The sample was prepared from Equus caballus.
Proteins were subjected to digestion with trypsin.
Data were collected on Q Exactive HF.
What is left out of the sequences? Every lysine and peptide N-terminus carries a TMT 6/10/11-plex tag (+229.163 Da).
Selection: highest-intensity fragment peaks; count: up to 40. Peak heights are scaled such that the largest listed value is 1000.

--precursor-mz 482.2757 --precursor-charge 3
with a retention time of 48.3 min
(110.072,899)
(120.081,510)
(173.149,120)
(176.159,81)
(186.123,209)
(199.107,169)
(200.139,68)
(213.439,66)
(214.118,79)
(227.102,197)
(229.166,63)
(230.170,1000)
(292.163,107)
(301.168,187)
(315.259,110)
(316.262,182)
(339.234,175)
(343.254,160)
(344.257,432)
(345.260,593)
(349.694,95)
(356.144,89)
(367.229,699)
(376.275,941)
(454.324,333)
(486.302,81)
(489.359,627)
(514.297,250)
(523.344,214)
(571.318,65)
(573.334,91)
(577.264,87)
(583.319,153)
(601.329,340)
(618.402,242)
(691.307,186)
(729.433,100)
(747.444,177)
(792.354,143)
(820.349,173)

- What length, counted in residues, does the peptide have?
  8 residues long.

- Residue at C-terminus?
  That is lysine (K).

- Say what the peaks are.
  376.275: y1, 489.359: y2, 618.402: y3, 747.444: y4, 367.229: b1, 514.297: b2, 601.329: b3, 301.168: b3 2+, 349.694: b4 2+, 729.433: y4-H2O, 583.319: b3-H2O, 292.163: b3-H2O 2+, 339.234: a1, 486.302: a2, 573.334: a3, 199.107: int PE-CO, 227.102: int PE, 356.144: int PEE, 110.072: immonium H, 120.081: immonium F, 230.170: tag ion

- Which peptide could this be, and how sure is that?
  HFSPEELK
Posterior probability: 99%

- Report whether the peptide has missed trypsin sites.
  No.

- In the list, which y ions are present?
  y1, y2, y3 and y4.